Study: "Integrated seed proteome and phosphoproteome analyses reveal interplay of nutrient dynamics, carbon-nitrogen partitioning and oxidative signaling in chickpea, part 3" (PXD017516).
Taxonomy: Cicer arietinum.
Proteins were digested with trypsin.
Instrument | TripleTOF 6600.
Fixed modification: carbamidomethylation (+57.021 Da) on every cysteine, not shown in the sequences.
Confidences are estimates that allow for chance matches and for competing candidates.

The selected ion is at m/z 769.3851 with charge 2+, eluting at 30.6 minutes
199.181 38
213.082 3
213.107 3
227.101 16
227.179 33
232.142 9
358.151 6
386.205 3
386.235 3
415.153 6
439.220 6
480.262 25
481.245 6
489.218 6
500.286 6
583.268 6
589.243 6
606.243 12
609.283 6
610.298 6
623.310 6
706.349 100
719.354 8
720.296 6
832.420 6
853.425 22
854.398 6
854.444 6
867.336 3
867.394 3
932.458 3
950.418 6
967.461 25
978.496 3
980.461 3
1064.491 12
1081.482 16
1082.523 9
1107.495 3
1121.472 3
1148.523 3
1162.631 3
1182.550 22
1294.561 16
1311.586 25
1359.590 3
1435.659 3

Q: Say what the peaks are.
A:
232.142 y(2) +GR
480.262 y(4) +FT
706.349 y(6) +PE
853.425 y(7) +F
967.461 y(8) +N
1182.550 y(10) +TN
1311.586 y(11) +E
227.179 b(2) +LL
832.420 b(7)
950.418 y(8)-NH3
1064.491 y(9)-NH3
583.268 y(10)-NH3^2
1294.561 y(11)-NH3
199.181 a(2)
227.101 internal-PE

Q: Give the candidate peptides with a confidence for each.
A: LLETNNFPEFTGR
How sure: 99%

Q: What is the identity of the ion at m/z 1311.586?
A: m/z 1311.586 is y(11): the last 11 residues (ETNNFPEFTGR), charge 1+.

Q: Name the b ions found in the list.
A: b2 and b7.

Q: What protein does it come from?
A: glutamate synthase (NADH) (LOC101509615, A0A1S3E5J5), residues 1767 to 1779.

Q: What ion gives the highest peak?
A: Assignment for m/z 706.349: y(6), i.e. the last 6 residues (PEFTGR), charge 1+.